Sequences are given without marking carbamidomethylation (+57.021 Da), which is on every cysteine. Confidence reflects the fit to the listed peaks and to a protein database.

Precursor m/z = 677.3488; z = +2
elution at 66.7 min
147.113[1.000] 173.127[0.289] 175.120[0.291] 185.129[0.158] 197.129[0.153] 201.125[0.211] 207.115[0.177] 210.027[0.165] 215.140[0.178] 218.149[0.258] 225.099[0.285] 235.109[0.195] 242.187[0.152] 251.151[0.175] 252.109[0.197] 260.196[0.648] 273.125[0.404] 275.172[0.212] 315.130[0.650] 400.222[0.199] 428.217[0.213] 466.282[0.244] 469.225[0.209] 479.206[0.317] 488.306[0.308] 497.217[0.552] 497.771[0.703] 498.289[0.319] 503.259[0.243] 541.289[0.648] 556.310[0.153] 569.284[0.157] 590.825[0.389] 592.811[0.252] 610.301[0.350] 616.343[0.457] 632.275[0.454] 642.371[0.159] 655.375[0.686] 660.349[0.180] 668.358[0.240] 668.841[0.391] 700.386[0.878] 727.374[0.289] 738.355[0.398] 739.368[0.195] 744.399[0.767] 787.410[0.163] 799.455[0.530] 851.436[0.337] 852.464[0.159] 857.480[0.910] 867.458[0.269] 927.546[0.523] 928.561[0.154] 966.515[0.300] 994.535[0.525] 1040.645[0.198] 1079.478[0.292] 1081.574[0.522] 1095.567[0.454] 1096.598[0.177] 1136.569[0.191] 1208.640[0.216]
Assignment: [Acetyl]-MVSHLQLNNGAK
Est. probability: 99%
Elemental formula: C57H96N18O18S; Matched intensity: 49%; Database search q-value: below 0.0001; Protein's organism: Cricetulus griseus; Order not fixed by the main ion series: none
Peaks accounted for: y1 = 147.113, y2 = 218.149, y3 = 275.172, y5 = 503.259, y6 = 616.343, y7 = 744.399, y8 = 857.480, y9 = 994.535, y9(2+) = 497.771, y10 = 1081.574, y10(2+) = 541.289, y11(2+) = 590.825, b2 = 273.125, b4 = 497.217, b5 = 610.301, b6 = 738.355, b7 = 851.436, b10 = 1136.569, y2-NH3 = 201.125, y7-NH3 = 727.374, b4-H2O = 479.206, a4 = 469.225, precursor-NH3(2+) = 668.841, int(SH) = 225.099, int(HL) = 251.151

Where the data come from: The sample was taken from Cricetulus griseus. Experimental condition: strain: CHO-K1 (monoclonal antibody producing); material: cells; medium: SFM-II; treatment: temperature shift to 31 °C. enzyme=trypsin. Peptides were fragmented with HCD and the spectra were recorded on Orbitrap Eclipse.